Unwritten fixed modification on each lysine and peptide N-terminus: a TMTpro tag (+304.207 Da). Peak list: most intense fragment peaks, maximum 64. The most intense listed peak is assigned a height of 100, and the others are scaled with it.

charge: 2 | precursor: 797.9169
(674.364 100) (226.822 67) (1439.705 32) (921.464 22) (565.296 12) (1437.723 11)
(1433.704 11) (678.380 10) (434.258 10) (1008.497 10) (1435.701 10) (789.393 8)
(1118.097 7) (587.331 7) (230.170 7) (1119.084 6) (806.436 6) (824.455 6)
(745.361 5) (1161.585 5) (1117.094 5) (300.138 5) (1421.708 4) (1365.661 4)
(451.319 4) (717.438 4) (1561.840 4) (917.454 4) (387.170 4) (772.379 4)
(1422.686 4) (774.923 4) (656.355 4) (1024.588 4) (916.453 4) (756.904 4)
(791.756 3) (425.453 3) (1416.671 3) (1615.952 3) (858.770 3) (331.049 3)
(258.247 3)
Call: EMLQN(+0.98)SPMALR
Probability: 99%
Monoisotopic mass: 1593.8179 Da; Precursor mass error: +0.8 ppm; Backbone bonds with an ion: 6 of 10; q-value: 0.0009; Measured neutral mass: 1593.819 Da
Fragment annotation: 587.331: y5, 674.364: y6, 789.393: y7, 917.454: y8, 1161.585: y10, 434.258: b1, 565.296: b2, 678.380: b3, 806.436: b4, 921.464: b5, 1008.497: b6, 656.355: y6-H2O, 300.138: internal PMA, 387.170: internal SPMA

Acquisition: Peptides were produced with trypsin as the protease. Run on Orbitrap Fusion Lumos.